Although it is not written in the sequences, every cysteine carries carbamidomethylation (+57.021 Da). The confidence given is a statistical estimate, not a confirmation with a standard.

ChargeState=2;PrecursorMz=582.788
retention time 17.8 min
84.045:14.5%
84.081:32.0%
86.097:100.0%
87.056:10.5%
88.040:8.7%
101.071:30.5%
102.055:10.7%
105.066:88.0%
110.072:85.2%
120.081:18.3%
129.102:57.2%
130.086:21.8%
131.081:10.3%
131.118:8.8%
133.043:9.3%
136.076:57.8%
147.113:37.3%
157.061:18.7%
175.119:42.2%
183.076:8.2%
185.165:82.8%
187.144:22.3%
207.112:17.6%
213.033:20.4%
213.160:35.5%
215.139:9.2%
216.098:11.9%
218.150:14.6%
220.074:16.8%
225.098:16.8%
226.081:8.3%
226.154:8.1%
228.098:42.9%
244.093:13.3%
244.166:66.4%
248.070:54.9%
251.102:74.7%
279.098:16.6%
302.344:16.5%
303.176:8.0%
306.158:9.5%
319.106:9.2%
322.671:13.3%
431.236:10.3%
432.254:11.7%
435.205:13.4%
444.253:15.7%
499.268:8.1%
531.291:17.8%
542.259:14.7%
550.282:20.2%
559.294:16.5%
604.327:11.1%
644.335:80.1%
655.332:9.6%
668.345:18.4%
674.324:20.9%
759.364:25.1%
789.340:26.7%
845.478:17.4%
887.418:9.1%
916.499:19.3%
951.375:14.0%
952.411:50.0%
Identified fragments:
- 175.119: y1
- 303.176: y2
- 431.236: y4
- 559.294: y5
- 674.324: y6
- 952.411: y8
- 213.160: b2
- 185.165: a2
- 84.045: Imm-Q-17
- 86.097: Imm-L/I
- 88.040: Imm-D
- 101.071: Imm-Q
- 136.076: Imm-Y
First choice: LVYDDQGAQR
Confidence: confident
Modified residues: none | Formula: C49H77N15O18 | Theoretical neutral mass: 1163.5571 Da | Intensity explained: 28% | Cleavages seen: 6 of 9 | Precursor neutral mass: 1163.561 Da | Residues whose order the peaks leave open: L1-V2, Y3-D4, G7-A8
Looks chimeric with: DYQDPDSVAR/2 at m/z 583.26, with b2 279.098, y4 432.254, y6 644.335, y7 759.364, y8 887.418

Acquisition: Sample: Giardia duodenalis assemblage B. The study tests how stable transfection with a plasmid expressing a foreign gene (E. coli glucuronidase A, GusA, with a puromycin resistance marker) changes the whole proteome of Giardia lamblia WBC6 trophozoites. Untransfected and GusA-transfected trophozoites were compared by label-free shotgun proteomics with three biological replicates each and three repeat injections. Sample details: strain: WBC6; material: trophozoites; genotype: wild type (untransfected); medium: modified TYI-S-33. Enzyme: trypsin. Note that the data were acquired on Q Exactive HF with HCD fragmentation.